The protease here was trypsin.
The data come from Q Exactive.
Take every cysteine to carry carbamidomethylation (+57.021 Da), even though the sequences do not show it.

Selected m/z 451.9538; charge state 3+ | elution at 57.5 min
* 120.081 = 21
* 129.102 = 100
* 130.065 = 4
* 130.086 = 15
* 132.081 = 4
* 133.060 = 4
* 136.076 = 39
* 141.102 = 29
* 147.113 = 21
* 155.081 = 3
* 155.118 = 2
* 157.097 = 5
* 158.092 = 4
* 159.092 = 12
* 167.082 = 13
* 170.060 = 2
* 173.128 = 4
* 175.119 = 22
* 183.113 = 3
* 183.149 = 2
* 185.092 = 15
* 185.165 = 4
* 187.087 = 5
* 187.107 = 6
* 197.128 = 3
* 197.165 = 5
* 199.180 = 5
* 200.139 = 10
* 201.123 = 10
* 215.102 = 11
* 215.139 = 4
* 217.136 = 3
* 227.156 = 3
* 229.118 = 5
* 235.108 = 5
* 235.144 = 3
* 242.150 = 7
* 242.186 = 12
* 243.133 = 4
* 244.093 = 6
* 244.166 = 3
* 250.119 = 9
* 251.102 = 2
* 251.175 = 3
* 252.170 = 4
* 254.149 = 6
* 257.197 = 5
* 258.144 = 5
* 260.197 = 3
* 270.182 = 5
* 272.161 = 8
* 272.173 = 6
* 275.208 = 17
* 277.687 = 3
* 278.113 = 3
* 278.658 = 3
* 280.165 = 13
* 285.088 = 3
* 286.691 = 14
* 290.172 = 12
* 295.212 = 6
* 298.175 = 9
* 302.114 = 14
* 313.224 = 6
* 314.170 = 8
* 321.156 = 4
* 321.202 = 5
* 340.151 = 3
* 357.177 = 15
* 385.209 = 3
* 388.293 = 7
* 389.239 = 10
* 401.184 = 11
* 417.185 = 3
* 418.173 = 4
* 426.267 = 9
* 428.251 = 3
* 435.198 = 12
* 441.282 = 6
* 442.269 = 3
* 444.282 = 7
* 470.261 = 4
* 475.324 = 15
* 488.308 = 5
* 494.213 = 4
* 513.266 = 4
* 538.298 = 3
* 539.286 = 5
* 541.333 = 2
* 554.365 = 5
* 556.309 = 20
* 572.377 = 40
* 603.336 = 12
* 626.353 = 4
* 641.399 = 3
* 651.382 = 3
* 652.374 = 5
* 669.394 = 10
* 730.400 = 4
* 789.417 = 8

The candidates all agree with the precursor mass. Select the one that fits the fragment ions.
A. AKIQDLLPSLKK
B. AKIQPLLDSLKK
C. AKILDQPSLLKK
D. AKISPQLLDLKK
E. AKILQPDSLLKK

A fits best.

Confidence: 99%
Fragment assignments: 147.113 y(1), 275.208 y(2), 388.293 y(3), 475.324 y(4), 572.377 y(5), 286.691 y(5)(2+), 200.139 b(2), 313.224 b(3), 441.282 b(4), 556.309 b(5), 278.658 b(5)(2+), 669.394 b(6), 129.102 y(1)-H2O, 130.086 y(1)-NH3, 257.197 y(2)-H2O, 554.365 y(5)-H2O, 277.687 y(5)-H2O(2+), 183.113 b(2)-NH3, 295.212 b(3)-H2O, 538.298 b(5)-H2O, 539.286 b(5)-NH3, 651.382 b(6)-H2O, 641.399 a(6), 280.165 internal-LPS-H2O, 298.175 internal-LPS, 357.177 internal-IQD, 470.261 internal-IQDL